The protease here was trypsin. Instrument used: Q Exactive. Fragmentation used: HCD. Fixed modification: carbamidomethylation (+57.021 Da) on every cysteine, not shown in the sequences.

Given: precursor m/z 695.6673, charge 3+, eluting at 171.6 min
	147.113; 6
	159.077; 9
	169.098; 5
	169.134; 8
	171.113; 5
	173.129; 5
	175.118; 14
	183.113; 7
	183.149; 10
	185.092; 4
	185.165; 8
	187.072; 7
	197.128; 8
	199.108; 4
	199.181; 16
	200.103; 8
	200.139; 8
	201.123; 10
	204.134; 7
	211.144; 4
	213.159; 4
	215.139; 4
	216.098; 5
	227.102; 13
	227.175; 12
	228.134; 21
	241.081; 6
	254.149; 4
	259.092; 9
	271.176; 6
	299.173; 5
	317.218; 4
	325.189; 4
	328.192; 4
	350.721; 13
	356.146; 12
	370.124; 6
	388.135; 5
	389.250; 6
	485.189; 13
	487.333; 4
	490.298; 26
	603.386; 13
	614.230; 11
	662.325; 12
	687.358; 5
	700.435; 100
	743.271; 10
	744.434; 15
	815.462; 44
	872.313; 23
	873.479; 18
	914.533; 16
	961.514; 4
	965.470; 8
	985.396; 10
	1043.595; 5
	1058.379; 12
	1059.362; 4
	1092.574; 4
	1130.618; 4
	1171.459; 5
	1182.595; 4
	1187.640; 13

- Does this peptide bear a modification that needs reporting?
  No.

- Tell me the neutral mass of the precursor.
  Take the m/z, subtract 1.00728, multiply what remains by 3, and you get 2083.980 Da.

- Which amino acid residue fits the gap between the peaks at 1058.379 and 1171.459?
  Here the gap is 113.080, a match for leucine or isoleucine (L/I) with its residue mass of 113.084.

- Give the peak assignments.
  175.118 → y1
389.250 → y3
490.298 → y4
603.386 → y5
700.435 → y6
350.721 → y6++
815.462 → y7
914.533 → y8
187.072 → b2
1058.379 → b9
1171.459 → b10
271.176 → y2-NH3
159.077 → a2
356.146 → internal EPE
370.124 → internal EEE-H2O
388.135 → internal EEE
485.189 → internal EPEE
614.230 → internal PEEEE
743.271 → internal PEEEEE

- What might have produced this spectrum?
  #1 GEPEEEEEELVDPLTTLR 99%
Likely also present: GGLAGAAVYVAHDQGLLGSGIEGAEALRK, charge 4, m/z 695.87; its peaks: y1 147.113, b3 228.134, b4 299.173, y4 487.333, y7 744.434, y8 873.479, y11 1130.618, b13 1182.595, y12 1187.640